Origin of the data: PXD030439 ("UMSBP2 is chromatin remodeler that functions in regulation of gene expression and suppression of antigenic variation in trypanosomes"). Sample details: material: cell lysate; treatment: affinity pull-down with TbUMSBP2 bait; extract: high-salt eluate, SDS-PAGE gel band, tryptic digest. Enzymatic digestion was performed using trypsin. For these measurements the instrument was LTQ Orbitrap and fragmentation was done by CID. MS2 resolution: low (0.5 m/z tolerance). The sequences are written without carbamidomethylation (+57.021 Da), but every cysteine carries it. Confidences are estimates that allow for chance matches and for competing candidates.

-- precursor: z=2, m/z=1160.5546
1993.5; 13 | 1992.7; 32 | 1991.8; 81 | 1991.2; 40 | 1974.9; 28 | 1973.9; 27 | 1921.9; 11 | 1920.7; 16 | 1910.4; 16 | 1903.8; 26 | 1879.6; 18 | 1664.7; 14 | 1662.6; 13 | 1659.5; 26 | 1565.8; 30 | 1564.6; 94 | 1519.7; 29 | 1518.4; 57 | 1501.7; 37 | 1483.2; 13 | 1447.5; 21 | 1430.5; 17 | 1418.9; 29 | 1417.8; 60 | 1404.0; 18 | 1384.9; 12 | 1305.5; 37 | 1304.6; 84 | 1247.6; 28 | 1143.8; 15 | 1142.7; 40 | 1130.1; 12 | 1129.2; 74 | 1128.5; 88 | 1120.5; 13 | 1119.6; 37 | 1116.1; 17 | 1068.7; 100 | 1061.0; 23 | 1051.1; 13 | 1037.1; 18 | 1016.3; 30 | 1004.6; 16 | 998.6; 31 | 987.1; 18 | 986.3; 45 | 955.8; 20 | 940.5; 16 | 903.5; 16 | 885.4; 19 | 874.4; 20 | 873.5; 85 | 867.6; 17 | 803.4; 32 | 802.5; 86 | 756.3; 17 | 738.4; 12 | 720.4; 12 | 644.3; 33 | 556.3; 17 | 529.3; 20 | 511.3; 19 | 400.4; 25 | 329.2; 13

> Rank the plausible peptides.
AIGAGADTVM(+15.99)LGNM(+15.99)LAGTDEAPGR, probability 99%

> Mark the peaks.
{"y22²⁺": 1068.7, "y15": 1564.6, "y8": 802.5, "y9": 873.5, "y13": 1304.6, "b21": 1991.8, "y14": 1417.8, "y10": 986.3, "b16-NH3": 1501.7, "y13 iso1": 1305.5, "y6": 644.3, "b21 iso1": 1992.7, "y8 iso1": 803.4, "b11-H2O": 998.6, "y15 iso1": 1565.8, "b11": 1016.3, "y14 iso1": 1418.9, "y12": 1247.6, "b21-H2O": 1973.9, "b20-NH3": 1903.8, "y4": 400.4, "b15": 1447.5, "y5": 529.3, "y9 iso1": 874.4, "b10-H2O": 885.4, "y5-H2O": 511.3, "y23-H2O²⁺": 1116.1, "b7": 556.3, "b15-NH3": 1430.5, "b9": 756.3, "b10": 903.5, "b20": 1920.7, "y18²⁺": 940.5, "y20²⁺": 1004.6, "y3": 329.2, "b9-H2O": 738.4}

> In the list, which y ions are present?
y3, y4, y5, y6, y8, y9, y10, y12, y13, y14, y15, y18, y20 and y22.

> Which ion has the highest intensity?
m/z: 1068.7 | Ion: y22²⁺ | Description: the last 22 residues (GAGADTVMLGNMLAGTDEAPGR), charge 2+

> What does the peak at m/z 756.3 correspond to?
The ion b9 accounts for m/z 756.3: the first 9 residues (AIGAGADTV), charge 1+.

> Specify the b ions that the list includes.
b7, b9, b10, b11, b15, b20 and b21.